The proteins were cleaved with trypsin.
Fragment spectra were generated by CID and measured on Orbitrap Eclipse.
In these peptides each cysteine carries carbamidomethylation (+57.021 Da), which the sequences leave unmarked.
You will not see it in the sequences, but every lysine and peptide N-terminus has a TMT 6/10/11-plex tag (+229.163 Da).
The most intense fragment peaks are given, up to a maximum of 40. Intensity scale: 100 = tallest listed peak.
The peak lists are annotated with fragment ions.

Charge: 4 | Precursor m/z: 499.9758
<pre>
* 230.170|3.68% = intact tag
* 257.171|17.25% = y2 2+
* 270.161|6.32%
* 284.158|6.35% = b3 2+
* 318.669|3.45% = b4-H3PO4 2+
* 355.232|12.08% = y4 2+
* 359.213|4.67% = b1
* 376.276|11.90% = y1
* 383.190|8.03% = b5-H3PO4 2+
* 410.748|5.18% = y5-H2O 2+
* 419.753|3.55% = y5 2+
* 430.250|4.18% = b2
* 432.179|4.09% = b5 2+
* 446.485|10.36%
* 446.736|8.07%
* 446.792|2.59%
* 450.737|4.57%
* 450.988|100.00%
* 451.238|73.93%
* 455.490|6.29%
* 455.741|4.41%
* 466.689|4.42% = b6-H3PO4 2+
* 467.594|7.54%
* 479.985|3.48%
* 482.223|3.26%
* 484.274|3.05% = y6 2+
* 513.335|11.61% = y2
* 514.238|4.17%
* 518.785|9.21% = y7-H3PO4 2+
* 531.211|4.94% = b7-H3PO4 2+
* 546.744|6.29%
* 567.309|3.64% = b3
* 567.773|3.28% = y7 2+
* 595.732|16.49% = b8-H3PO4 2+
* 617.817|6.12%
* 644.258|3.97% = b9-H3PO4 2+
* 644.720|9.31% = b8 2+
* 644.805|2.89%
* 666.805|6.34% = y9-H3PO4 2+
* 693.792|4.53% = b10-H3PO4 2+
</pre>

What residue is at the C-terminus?
Lysine [K].

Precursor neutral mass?
Evaluating 4 × (m/z − 1.00728) gives 1995.874 Da.

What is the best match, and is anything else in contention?
#1 EAHS[+79.9663]ES[+79.9663]EEPVHK, 99%

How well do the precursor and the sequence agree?
The mass error is -0.3 ppm, as the calculated m/z is 499.9759.

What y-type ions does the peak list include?
y1, y2, y4, y5, y6 and y7.

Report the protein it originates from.
Transformer-2 protein homolog beta, putative (PF3D7_1002400.1, Q8IK12), residues 5 to 16 (not unique: other genes encoding it, 1).

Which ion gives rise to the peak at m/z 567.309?
Peak m/z 567.309 -> b3: the first 3 residues (EAH), charge 1+.